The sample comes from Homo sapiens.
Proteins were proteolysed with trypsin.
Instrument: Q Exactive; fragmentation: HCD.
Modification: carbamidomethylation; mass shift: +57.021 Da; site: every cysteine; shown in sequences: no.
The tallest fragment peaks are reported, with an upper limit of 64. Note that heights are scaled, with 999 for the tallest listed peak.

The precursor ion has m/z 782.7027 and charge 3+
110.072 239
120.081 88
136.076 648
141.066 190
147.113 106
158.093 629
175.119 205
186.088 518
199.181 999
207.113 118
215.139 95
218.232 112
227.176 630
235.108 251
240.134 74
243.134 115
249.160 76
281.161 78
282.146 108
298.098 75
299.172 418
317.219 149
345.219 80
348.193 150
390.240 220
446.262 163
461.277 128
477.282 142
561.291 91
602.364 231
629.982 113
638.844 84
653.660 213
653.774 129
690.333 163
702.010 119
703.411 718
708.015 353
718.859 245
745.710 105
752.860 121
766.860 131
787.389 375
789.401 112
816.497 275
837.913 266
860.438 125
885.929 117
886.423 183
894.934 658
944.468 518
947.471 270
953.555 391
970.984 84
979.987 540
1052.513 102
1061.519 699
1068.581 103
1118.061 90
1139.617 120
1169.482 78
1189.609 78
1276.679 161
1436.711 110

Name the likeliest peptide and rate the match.
NALESYAFNM(+15.99)K(+114.04)SAVEDEGLK
Conf.: confident, 99%

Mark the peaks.
136.08 is immonium Y | 158.09 is a2 | 186.09 is b2 | 299.17 is b3 | 947.47 is y9 | 690.33 is y6 | 446.26 is y4 | 317.22 is y3 | 860.44 is y8 | 789.40 is y7 | 282.15 is b3-NH3 | 147.11 is y1 | 561.29 is y5 | 120.08 is immonium F | 1189.61 is y10 | 281.16 is b3-H2O
Likely also present: LLYAVNTHCHADHITGSGLLR [z=3] - 175.12 is y1 | 227.18 is b2 | 390.24 is b3 | 461.28 is b4 | 602.36 is y6 | 703.41 is y7 | 816.50 is y8 | 953.56 is y9 | 1068.58 is y10 | 1139.62 is y11 | 1276.68 is y12 | 1436.71 is y13